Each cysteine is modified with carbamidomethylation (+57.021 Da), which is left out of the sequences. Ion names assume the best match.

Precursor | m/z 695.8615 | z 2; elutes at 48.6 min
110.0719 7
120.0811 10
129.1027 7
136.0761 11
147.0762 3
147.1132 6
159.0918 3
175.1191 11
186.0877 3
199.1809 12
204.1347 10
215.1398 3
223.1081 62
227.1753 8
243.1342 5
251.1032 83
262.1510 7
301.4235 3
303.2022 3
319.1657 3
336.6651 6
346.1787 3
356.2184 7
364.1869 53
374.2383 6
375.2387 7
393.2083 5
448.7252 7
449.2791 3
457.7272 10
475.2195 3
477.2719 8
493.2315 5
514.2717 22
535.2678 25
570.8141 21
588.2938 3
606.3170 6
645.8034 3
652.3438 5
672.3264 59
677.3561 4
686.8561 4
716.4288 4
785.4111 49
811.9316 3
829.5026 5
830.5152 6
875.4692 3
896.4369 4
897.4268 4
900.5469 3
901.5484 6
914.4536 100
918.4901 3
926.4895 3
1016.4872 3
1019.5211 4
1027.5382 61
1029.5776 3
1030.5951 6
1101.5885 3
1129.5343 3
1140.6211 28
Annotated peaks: 175.1191 -> y1+ +R | 262.1510 -> y2+ +S | 375.2387 -> y3+ +I | 535.2678 -> y4+ +C | 672.3264 -> y5+ +H | 336.6651 -> y5++ | 785.4111 -> y6+ +I | 393.2083 -> y6++ | 914.4536 -> y7+ +E | 457.7272 -> y7++ | 1027.5382 -> y8+ +I | 514.2717 -> y8++ | 1140.6211 -> y9+ +L | 570.8141 -> y9++ | 652.3438 -> y10++ +Y | 251.1032 -> b2+ +SY | 364.1869 -> b3+ +L | 477.2719 -> b4+ +I | 606.3170 -> b5+ +E | 1016.4872 -> b8+ +IHC | 896.4369 -> y7-H2O+ | 897.4268 -> y7-NH3+ | 448.7252 -> y7-H2O++ | 346.1787 -> b3-H2O+ | 223.1081 -> a2+ | 449.2791 -> a4+ | 686.8561 -> precursor-H2O++ | 199.1809 -> internal LI-CO | 215.1398 -> internal IE-CO | 227.1753 -> internal LI | 243.1342 -> internal IE | 356.2184 -> internal LIE | 110.0719 -> imm. H | 136.0761 -> imm. Y
Peptide matches:
* SYLIEIHCISR (confidence 99%)
Mods: only the fixed ones | Molecular formula: C61H99N17O18S | Monoisotopic mass: 1389.7075 Da | Precursor mass error: +0.7 ppm | Cleavages seen: 10 of 10 | From protein: Caveolin (cav1, Q6YLH9) | Residues: 139-149 | Species: Danio rerio | Measured neutral mass: 1389.708 Da | Stretches of unproven order: none
Probably mixed in: SSNAEAIQTIAVGK [z=2] - 147.1132 -> y1+ | 204.1347 -> y2+ | 303.2022 -> y3+ | 374.2383 -> y4+ | 716.4288 -> y7+ | 900.5469 -> y9+

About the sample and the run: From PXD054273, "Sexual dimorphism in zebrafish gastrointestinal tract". This sample is of Danio rerio origin. Digestion protease: trypsin. Recorded with HCD fragmentation (instrument: Q Exactive HF).